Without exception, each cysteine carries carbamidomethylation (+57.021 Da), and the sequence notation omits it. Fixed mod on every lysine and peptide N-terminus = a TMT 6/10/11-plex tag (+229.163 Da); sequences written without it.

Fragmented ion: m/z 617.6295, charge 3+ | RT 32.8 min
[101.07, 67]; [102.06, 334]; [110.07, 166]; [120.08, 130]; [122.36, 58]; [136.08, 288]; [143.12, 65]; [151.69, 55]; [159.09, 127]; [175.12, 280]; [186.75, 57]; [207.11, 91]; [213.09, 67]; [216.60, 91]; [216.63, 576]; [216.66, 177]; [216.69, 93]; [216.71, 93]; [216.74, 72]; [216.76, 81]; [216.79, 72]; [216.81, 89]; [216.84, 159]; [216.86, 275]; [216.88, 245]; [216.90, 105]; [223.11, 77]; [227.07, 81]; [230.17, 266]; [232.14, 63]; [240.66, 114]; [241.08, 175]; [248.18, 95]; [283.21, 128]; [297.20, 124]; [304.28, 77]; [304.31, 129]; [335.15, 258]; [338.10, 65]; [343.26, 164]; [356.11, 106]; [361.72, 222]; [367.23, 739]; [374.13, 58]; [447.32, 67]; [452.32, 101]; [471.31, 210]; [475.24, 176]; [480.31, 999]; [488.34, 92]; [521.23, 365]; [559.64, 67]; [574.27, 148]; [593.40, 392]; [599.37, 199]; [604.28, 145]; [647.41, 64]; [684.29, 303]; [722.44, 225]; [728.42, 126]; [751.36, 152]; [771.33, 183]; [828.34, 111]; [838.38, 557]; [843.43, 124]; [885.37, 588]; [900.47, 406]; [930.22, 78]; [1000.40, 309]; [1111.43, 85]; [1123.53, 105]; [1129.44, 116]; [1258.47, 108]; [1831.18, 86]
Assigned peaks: 175.12 = y1, 335.15 = y2, 521.23 = y3, 684.29 = y4, 771.33 = y5, 828.34 = y6, 885.37 = y7, 1000.40 = y8, 1129.44 = y9, 1258.47 = y10, 367.23 = b1, 480.31 = b2, 240.66 = b2++, 593.40 = b3, 297.20 = b3++, 722.44 = b4, 361.72 = b4++, 1111.43 = y9-H2O, 452.32 = a2, 102.06 = imm. E, 110.07 = imm. H, 136.08 = imm. Y, 159.09 = imm. W, 230.17 = tag ion
Peptide matches:
  HLLEEDGGSYWCR: 99%
Chemical formula: C78[13C]4H120N21[15N]O25S | Theoretical neutral mass: 1849.8620 Da | Precursor mass error: +2.5 ppm | Backbone bonds with an ion: 12 of 12 | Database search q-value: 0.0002 | Protein: Embigin (Emb, O88775) | Protein's organism: Rattus norvegicus | Order not shown by the fragments: none
Probable second peptide in the scan: LQQEDGISFEYHR/3 at m/z 617.65, with 471.31 = b2, 475.24 = y3, 599.37 = b3, 604.28 = y4, 728.42 = b4, 751.36 = y5, 838.38 = y6, 900.47 = b6, 1123.53 = y9

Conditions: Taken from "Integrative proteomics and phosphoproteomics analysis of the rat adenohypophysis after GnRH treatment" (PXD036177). The analysed material came from Rattus norvegicus. Sample conditions: material: adenohypophysis; multiplexed conditions: negative control and GnRH (gonadorelin) treated. Peptides were generated by digestion with trypsin. Recorded with HCD fragmentation (instrument: Q Exactive HF).